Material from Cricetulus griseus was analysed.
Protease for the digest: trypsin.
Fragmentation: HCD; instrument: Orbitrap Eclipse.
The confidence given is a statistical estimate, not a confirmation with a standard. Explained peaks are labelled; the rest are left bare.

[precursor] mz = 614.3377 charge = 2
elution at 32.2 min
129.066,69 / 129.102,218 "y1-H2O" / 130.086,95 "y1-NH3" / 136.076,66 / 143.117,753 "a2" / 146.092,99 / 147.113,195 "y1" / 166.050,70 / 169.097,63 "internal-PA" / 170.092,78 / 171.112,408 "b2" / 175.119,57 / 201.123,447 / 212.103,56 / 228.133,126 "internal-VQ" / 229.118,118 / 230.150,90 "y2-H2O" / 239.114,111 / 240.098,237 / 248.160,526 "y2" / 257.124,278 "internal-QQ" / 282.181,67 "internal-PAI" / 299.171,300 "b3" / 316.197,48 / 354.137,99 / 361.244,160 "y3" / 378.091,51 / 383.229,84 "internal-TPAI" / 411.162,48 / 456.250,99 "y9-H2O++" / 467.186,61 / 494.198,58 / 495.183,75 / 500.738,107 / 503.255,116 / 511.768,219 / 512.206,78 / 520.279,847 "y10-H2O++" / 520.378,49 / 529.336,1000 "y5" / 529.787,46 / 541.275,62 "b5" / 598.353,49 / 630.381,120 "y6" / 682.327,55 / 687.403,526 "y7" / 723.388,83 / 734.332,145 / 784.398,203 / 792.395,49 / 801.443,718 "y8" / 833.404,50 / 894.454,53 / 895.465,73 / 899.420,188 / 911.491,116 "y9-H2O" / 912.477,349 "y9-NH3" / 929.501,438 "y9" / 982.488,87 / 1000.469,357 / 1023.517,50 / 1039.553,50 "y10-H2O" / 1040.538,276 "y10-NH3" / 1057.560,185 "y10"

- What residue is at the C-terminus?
  Residue: lysine (K).

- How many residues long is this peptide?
  12 amino acid residues.

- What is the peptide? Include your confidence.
  AVQQNGTPAITK
Certainty: 99%